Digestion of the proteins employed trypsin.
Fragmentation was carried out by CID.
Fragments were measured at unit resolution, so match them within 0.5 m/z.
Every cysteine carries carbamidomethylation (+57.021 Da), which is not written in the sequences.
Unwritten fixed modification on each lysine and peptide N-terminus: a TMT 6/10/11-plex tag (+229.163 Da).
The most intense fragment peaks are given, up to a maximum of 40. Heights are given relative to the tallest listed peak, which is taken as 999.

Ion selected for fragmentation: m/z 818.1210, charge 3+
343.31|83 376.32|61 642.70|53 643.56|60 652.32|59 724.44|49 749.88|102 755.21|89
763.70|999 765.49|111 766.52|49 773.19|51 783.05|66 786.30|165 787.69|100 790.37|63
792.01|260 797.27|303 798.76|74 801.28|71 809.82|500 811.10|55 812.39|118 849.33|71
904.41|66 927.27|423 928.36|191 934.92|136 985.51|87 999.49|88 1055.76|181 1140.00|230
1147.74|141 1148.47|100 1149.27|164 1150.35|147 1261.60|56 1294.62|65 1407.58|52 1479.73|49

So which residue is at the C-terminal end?
Arginine (R)

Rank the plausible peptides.
LLEGLSYYKPPSPSSAER 99%

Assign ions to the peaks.
b(9)^2 763.70
y(9) 927.27
y(12)-H2O^2 or y(12)-NH3^2 797.27
b(17)^2 1140.00
y(9) M+1 928.36
y(17)^2 1055.76
y(15)^2 934.92
b(5) 755.21
y(16)^2 999.49
b(1) 343.31
y(13)^2 849.33
b(12)^2 904.41
y(10)^2 642.70
y(11)^2 724.44

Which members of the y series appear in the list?
y9, y10, y11, y13, y15, y16 and y17.

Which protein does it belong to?
Nucleoporin NUP188 (Nup188, Q6ZQH8), residues 43 to 60.